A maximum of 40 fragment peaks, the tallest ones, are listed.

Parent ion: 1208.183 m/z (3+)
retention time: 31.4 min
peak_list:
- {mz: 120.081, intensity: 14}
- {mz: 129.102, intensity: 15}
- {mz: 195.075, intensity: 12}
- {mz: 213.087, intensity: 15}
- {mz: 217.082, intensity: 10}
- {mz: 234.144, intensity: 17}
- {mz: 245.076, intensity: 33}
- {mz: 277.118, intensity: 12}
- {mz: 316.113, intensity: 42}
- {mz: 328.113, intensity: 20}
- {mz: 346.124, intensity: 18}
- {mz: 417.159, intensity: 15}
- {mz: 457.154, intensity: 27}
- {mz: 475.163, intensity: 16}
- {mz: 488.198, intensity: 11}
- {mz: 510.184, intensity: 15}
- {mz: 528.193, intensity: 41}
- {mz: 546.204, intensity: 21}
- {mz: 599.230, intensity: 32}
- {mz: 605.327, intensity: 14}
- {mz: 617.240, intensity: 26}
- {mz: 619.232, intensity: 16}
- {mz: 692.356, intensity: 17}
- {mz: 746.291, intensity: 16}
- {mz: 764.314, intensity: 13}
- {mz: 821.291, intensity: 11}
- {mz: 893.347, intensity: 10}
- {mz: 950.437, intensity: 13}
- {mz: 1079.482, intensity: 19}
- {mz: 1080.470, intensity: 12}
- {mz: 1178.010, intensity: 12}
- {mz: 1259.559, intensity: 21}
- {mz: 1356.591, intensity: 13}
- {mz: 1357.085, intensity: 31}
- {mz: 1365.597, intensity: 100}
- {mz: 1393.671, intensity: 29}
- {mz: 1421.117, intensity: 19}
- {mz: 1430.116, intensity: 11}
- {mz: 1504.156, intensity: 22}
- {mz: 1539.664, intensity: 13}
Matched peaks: 234.144 -> y2, 605.327 -> y6, 692.356 -> y7, 950.437 -> y9, 1079.482 -> y10, 1393.671 -> y13, 1178.010 -> y22 2+, 1259.559 -> y23 2+, 1365.597 -> y25 2+, 1430.116 -> y26 2+, 346.124 -> b3, 475.163 -> b4, 546.204 -> b5, 617.240 -> b6, 764.314 -> b7, 893.347 -> b8, 129.102 -> y1-H2O, 1356.591 -> y25-H2O 2+, 1357.085 -> y25-NH3 2+, 1421.117 -> y26-H2O 2+, 213.087 -> b2-H2O, 328.113 -> b3-H2O, 457.154 -> b4-H2O, 528.193 -> b5-H2O, 599.230 -> b6-H2O, 746.291 -> b7-H2O, 217.082 -> int TD, 245.076 -> int DE, 277.118 -> int FE, 316.113 -> int DEA, 417.159 -> int TDEA, 619.232 -> int PDYNE, 120.081 -> immonium F
Peptide call: ETDEAAFEPDYNESDSESNVSVKEEESSGNISK, probable
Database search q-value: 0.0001
From protein: E3 ubiquitin-protein ligase RBBP6 (RBBP6, Q7Z6E9)
Protein positions: 1631-1663
Measured neutral mass: 3621.527 Da
Stretches of unproven order: E1-D3, P9-D10, N12-V20, S21-K23, S28-I31, S32-K33

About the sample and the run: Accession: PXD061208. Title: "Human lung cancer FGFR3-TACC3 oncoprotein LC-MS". In terms of species, the sample is from Homo sapiens. The peptides result from digestion with trypsin. Measured on Orbitrap Exploris 480 (HCD).